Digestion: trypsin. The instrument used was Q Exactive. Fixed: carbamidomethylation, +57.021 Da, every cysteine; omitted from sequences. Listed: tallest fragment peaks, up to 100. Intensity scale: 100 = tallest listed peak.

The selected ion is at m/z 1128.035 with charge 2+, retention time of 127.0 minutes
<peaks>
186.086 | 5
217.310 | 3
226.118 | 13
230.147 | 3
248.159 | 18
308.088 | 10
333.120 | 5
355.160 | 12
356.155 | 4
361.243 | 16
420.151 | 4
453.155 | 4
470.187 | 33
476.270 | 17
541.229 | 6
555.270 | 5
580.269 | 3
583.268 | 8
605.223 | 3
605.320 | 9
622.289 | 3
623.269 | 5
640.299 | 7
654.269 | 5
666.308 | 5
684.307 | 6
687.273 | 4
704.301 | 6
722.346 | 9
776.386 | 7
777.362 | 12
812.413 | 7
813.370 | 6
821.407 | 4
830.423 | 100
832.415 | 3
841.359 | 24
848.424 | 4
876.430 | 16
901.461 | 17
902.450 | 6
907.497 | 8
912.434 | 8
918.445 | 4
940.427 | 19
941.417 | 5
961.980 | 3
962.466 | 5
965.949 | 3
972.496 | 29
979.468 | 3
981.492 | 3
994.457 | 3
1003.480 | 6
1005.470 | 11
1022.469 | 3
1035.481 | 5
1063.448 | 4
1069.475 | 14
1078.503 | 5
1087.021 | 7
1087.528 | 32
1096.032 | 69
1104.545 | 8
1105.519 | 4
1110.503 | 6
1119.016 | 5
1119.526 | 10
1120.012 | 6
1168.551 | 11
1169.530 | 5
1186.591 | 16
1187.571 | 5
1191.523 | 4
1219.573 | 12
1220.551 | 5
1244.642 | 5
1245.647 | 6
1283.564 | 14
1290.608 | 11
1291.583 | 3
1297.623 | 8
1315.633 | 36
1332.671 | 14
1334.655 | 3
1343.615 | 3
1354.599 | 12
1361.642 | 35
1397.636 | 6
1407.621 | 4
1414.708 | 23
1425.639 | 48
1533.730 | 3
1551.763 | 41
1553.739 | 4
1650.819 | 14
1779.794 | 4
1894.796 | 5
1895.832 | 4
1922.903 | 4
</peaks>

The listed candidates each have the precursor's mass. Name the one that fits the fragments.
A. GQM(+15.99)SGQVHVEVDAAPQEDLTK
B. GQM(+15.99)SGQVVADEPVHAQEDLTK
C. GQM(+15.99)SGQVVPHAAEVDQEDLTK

Candidate A: GQM(+15.99)SGQVHVEVDAAPQEDLTK.

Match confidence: secure, 99%
Ion assignments:
b2: 186.086
internal PQ: 226.118
y2-H2O: 230.147
y2: 248.159
b3: 333.120
internal PQE: 355.160
b4-CH4SO: 356.155
y3: 361.243
b4: 420.151
internal PQED: 470.187
y4: 476.270
internal PQEDL: 583.268
b6: 605.223
y5: 605.320
b7-CH4SO: 640.299
b7-NH3: 687.273
b7: 704.301
y14^2: 776.386
b8-CH4SO: 777.362
y7-H2O: 812.413
y7: 830.423
b8: 841.359
b9-CH4SO: 876.430
y8: 901.461
a9: 912.434
y17^2: 918.445
b9: 940.427
y18^2: 961.980
y9: 972.496
b10-CH4SO: 1005.470
y19^2: 1035.481
b10: 1069.475
y10: 1087.528
p-CH4SO^2: 1096.032
b11-CH4SO: 1104.545
p-H2O^2: 1119.016
p-NH3^2: 1119.526
b11: 1168.551
y11: 1186.591
b12-CH4SO: 1219.573
b12: 1283.564
b13-CH4SO: 1290.608
y12-H2O: 1297.623
y12: 1315.633
b13: 1354.599
b14-CH4SO: 1361.642
a14: 1397.636
b14-H2O: 1407.621
y13: 1414.708
b14: 1425.639
y14-H2O: 1533.730
y14: 1551.763
y15: 1650.819
b17: 1779.794
b18: 1894.796